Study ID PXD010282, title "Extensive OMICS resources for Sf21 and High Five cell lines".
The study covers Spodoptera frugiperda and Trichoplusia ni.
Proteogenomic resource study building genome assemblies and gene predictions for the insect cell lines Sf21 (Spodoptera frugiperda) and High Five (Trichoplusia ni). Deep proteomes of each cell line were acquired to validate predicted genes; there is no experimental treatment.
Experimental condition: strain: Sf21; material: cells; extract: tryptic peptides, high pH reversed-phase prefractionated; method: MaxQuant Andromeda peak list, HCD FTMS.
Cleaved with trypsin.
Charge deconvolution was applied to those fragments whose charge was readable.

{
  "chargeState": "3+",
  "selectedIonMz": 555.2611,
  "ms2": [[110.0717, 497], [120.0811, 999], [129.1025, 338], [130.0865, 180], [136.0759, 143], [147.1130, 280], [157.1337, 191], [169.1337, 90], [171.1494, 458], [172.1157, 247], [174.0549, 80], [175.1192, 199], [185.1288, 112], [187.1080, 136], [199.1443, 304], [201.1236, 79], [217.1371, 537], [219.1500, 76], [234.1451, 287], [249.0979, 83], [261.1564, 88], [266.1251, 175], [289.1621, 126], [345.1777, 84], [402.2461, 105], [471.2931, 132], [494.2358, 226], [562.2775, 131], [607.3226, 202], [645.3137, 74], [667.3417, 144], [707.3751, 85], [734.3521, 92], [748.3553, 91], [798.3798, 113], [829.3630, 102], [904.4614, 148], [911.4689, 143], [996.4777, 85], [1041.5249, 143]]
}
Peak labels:
175.1192	y1
289.1621	y2
402.2461	y3
562.2775	y4
266.1251	b2
494.2358	b4
607.3226	b5
645.3137	y5-CH4SO
249.0979	b2-NH3
110.0717	immonium H
120.0811	immonium F
Possible peptides:
1) HQLDLFSNM[+15.9949]C[+57.0215]LNR [secure, 99%]
PTMs: oxidation on M9 and carbamidomethylation on C10 | Calculated mass: 1662.7606 Da | Bond coverage: 7 of 12 | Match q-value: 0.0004